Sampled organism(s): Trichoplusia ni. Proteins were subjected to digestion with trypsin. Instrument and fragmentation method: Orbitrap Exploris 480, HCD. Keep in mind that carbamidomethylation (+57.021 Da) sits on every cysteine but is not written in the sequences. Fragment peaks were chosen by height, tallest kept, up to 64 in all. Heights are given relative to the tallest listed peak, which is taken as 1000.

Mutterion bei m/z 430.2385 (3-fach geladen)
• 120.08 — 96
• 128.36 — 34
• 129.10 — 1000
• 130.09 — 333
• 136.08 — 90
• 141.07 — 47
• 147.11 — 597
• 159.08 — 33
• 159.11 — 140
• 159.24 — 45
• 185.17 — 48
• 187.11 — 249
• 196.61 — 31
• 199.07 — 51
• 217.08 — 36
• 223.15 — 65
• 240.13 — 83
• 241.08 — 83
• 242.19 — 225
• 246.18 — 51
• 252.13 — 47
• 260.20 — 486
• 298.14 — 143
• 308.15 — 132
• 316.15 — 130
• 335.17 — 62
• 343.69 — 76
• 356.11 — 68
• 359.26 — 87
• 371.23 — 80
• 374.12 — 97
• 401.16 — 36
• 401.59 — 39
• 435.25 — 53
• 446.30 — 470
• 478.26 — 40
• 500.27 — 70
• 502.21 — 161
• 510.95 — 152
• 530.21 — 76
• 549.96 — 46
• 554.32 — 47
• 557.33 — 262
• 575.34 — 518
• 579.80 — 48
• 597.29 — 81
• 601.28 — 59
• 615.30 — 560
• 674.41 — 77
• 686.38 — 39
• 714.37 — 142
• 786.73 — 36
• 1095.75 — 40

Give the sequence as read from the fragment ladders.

The precursor's neutral mass is 1287.694 Da, given m/z 430.2385 and charge 3+.

The y ladder begins at 19.018 (water plus a proton) and is read from the C-terminus:
y1 147.11: +128.09 = K
y2 260.20: +113.09 = L/I
y3 359.26: +99.06 = V
y4 446.30: +87.04 = S
y5 575.34: +129.04 = E
y6 674.41: +99.07 = V
Last y -> MH+ (whole peptide): 614.29 = a gap, left open

Beginning at a proton (1.007), read the b ions from the N-terminus:
b2 242.19: +241.18 = possibly K + L/I (order not shown)
b3 371.23: +129.04 = E
b4 500.27: +129.04 = E
b5 615.30: +115.03 = D
b6 714.37: +99.07 = V

Together the steps give [gap 241.18]EEDVESVLK, with each open stretch written as its mass. Each L may be isoleucine.

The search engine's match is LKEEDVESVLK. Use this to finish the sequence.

241.18 Da is LK, whose residues add up to 241.179.
Peptide mass: 1287.692 Da (calculated).

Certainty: 0.99
Labelled peaks: 147.11 -> y1 +K, 260.20 -> y2 +L, 359.26 -> y3 +V, 446.30 -> y4 +S, 575.34 -> y5 +E, 674.41 -> y6 +V, 242.19 -> b2 +LK, 371.23 -> b3 +E, 500.27 -> b4 +E, 615.30 -> b5 +D, 308.15 -> b5++, 714.37 -> b6 +V, 129.10 -> y1-H2O, 130.09 -> y1-NH3, 557.33 -> y5-H2O, 579.80 -> y10-NH3++, 597.29 -> b5-H2O, 159.11 -> SV-CO internal, 187.11 -> SV internal, 199.07 -> ES-H2O internal, 217.08 -> ES internal, 298.14 -> VES-H2O internal, 316.15 -> VES internal, 356.11 -> EED-H2O internal, 374.12 -> EED internal, 502.21 -> KEED internal